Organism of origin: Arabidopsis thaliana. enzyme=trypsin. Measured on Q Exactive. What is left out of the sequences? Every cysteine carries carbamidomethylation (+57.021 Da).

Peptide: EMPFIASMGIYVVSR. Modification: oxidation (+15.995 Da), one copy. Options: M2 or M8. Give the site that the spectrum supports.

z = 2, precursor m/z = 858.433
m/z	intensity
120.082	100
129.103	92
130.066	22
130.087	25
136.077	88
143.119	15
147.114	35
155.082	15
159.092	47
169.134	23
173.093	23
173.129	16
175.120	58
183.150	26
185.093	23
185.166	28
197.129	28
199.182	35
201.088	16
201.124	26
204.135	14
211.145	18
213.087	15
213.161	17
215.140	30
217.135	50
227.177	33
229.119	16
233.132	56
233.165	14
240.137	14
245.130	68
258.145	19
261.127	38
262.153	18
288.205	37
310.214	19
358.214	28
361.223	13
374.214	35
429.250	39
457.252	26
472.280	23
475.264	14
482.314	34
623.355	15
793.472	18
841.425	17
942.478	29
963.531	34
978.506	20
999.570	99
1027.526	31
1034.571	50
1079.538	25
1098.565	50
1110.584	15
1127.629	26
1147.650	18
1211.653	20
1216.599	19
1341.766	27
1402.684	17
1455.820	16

M8 accounts for y9 at 1027.526, y10 at 1098.565 and y11 at 1211.653, which M2 cannot do. Modification site M8, peptide EMPFIASM(ox)GIYVVSR.

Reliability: 0.99
Identified fragments:
120.082: immonium F
136.077: immonium Y
175.120: y1
245.130: y2-NH3
262.153: y2
358.214: int PFI
361.223: y3
429.250: int PFIA
623.355: y5
793.472: y7
963.531: y9-CH4SO
1027.526: y9
1034.571: y10-CH4SO
1098.565: y10
1147.650: y11-CH4SO
1211.653: y11